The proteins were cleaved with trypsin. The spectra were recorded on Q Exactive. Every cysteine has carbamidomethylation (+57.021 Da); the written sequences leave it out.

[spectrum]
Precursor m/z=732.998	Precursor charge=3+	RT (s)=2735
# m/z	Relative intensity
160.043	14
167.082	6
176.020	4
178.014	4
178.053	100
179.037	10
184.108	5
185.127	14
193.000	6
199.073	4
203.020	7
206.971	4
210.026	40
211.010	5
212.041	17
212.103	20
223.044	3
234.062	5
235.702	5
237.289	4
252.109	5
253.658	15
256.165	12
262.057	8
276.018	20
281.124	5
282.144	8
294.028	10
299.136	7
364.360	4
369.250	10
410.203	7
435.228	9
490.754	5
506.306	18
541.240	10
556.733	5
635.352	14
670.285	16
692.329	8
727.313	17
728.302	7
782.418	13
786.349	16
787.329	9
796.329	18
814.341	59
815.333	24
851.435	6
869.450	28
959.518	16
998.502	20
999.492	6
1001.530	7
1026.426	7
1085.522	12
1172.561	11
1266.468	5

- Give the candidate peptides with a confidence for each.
  R(+10)DQMEGSPNSSESFEHIAR(+10)
Posterior probability: 99%
Could also be: none close

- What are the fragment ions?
  y1 +R(+10) 185.127
y2 +A 256.165
y3 +I 369.250
y4 +H 506.306
y4^2 253.658
y5 +E 635.352
y6 +F 782.418
y7 +S 869.450
y7^2 435.228
y8 +E 998.502
y9 +S 1085.522
y10 +S 1172.561
y12^2 +PN 692.329
b2 +R(+10)D 282.144
b3 +Q 410.203
b4 +M 541.240
b5 +E 670.285
b6 +G 727.313
b7 +S 814.341
b10^2 +PNS 556.733
y7-18 851.435
b7-18 796.329
a7 786.349
internal-PN-28 184.108
internal-PN 212.103
internal-SPN-18 281.124
internal-SPN 299.136